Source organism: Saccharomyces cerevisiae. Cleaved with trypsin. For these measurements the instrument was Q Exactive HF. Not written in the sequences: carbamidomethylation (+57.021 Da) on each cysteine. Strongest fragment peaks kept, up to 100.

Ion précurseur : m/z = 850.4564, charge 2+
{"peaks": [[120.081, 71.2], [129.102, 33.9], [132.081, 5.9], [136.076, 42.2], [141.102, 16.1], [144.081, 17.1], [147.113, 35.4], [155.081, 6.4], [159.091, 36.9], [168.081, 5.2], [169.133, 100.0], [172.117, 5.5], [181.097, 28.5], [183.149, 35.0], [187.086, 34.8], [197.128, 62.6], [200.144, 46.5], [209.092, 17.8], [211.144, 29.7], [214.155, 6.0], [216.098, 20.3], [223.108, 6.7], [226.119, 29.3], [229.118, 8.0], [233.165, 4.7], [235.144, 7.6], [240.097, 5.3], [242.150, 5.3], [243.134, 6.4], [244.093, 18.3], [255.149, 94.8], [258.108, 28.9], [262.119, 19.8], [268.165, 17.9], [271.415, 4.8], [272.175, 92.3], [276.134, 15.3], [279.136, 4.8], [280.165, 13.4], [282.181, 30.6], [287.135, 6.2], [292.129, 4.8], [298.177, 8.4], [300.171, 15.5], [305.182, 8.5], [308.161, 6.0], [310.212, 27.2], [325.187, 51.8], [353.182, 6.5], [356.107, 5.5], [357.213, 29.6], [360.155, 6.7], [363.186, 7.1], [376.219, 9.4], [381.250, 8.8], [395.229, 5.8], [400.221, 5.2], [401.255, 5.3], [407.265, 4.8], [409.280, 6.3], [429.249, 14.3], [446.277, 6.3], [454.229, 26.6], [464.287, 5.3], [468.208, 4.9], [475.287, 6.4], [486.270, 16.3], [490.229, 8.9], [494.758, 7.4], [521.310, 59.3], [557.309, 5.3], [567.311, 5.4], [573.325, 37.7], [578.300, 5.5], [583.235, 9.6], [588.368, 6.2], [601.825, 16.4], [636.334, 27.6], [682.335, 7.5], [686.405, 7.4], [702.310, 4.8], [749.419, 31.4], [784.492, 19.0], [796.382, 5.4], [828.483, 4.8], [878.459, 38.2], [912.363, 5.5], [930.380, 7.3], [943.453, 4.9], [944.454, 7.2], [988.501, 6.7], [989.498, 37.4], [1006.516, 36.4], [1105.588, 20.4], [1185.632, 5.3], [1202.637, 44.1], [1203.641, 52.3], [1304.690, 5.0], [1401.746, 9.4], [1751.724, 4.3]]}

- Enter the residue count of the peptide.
  The peptide has 15 residues.

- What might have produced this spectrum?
  WLPTPVQELDGGFIK
Match probability: 99%

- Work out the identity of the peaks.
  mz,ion
272.18,a(2)
120.08,Imm-F
521.31,y(5)
1203.64,y(11) isotope
325.19,int. PVQ
1202.64,y(11)
878.46,y(8)
989.50,y(9)-NH3
159.09,Imm-W
1006.52,y(9)
147.11,y(1)
129.10,y(1)-H2O
749.42,y(7)
636.33,y(6)
454.23,int. PVQE
1105.59,y(10)
262.12,int. GGF
601.83,y(11)++
300.17,b(2)
280.17,int. TPV-H2O
298.18,int. TPV
494.76,y(9)-H2O++
988.50,y(9)-H2O
446.28,y(4)-H2O
395.23,int. PTPV
567.31,int. PVQEL
464.29,y(4)
407.27,y(3)

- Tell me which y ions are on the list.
  y1, y3, y4, y5, y6, y7, y8, y9, y10 and y11.

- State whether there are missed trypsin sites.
  Missed sites: 0.

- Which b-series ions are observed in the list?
  b2.